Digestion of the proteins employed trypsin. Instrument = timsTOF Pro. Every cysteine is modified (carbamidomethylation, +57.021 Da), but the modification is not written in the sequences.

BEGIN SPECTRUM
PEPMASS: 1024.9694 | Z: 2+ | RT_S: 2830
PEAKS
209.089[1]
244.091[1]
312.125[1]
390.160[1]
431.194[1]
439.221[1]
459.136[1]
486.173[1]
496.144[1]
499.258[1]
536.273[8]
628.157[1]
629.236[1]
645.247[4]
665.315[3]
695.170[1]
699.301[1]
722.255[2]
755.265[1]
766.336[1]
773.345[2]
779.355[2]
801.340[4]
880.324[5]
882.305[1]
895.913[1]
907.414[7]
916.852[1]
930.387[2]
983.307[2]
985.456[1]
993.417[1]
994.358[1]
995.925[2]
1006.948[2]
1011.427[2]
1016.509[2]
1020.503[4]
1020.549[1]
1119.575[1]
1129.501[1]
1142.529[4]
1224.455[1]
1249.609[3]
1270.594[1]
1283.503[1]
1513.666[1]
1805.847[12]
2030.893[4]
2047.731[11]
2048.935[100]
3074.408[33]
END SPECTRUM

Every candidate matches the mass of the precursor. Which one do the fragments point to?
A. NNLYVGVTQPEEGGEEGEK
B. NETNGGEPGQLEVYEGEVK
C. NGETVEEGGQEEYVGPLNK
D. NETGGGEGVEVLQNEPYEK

Option D. Matching b and y ions: 0 for A, 2 for B, 0 for C and 15 for D.

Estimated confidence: firm
Peak identities:
  2048.935 precursor
  1805.847 y17
  536.273 y4
  907.414 y7
  1020.503 y8
  645.247 b7
  801.340 b9
  1142.529 b12
  665.315 y5
  1011.427 b11-18
  930.387 b10
  773.345 a9
  779.355 y6
  1270.594 b13
  244.091 b2
  439.221 y3
  1119.575 y9
  1513.666 b15